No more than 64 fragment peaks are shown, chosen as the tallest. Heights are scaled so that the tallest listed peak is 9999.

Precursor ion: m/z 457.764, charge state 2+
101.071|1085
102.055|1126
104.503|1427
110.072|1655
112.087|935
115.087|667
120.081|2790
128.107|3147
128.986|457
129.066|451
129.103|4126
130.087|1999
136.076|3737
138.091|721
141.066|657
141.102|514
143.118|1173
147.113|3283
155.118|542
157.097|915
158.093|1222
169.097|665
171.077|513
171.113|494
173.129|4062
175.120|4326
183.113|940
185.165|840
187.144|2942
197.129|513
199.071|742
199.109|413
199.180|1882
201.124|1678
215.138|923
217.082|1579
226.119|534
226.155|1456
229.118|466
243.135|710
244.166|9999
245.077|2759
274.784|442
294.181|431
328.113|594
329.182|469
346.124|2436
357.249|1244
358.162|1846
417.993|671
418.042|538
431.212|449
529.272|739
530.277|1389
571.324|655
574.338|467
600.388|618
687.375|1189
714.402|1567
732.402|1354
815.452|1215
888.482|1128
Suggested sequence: VTDELLPK 0.99
Monoisotopic mass: 913.5120 Da; Matched intensity: 42%; Bond coverage: 5 of 7; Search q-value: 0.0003; From protein: Recombination-associated protein RdgC (rdgC, Q7WKP4); Protein positions: 108-115; Species: Bordetella bronchiseptica; Measured neutral mass: 913.513 Da
Interpreted peaks: 147.11 (y1), 244.17 (y2), 357.25 (y3), 714.40 (y6), 815.45 (y7), 201.12 (b2), 129.10 (y1-H2O), 130.09 (y1-NH3), 226.16 (y2-H2O), 183.11 (b2-H2O), 173.13 (a2), 328.11 (internal TDE-H2O), 346.12 (internal TDE), 358.16 (internal DEL), 102.06 (imm(E))

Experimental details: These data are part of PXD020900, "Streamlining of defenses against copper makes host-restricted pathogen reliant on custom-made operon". Taxon: Bordetella bronchiseptica. Protease for the digest: trypsin. The peptides were measured on Q Exactive.